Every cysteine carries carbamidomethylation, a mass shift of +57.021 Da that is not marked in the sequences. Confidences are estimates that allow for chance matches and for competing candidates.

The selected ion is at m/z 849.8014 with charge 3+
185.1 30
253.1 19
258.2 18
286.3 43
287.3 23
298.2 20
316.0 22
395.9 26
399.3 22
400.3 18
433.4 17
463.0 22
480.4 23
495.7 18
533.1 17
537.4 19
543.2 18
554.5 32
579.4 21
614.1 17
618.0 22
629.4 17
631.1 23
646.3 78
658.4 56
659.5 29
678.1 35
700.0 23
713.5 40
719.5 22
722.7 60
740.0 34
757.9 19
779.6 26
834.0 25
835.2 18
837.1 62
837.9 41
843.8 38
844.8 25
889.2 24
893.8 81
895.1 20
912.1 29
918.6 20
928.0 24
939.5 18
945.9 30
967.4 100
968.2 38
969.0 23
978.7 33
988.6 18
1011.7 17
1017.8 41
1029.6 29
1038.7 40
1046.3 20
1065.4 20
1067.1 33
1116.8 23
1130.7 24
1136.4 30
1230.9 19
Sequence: DTVVGEGTKIDNLVQIAHNVVIGR
Estimated probability: 90%
Mods: none | Elemental formula: C110H187N33O36 | Mass error: +0.3 ppm | Intensity explained: 23% | Protein match: UDP-3-O-acylglucosamine N-acyltransferase (lpxD, A9W4H0) | Residues: 240-263 | Order taken from the database: D1-V3, E6-G7, I10-Q15, A17-N19, V20-R24
Annotated peaks: 658.4 b(7), 1038.7 y(19)^2, 843.8 prec-18^3, 978.7 y(9), 1067.1 y(20)^2, 554.5 y(15)^3, 945.9 b(18)^2 or y(17)^2, 659.5 b(7)+i, 631.1 y(17)^3 or b(18)^3, 1116.8 y(21)^2, 316.0 b(3), 895.1 y(16)^2, 298.2 b(3)-18, 543.2 y(5), 433.4 y(8)^2

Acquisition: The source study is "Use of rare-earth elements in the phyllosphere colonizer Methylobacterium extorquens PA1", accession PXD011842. Sample species: Methylorubrum extorquens PA1. Sample details: strain: PA1; material: bacterial cells. Digestion: trypsin. The mass spectrometer used was Orbitrap Fusion, with HCD as the fragmentation method. MS2 resolution: low (0.5 m/z tolerance).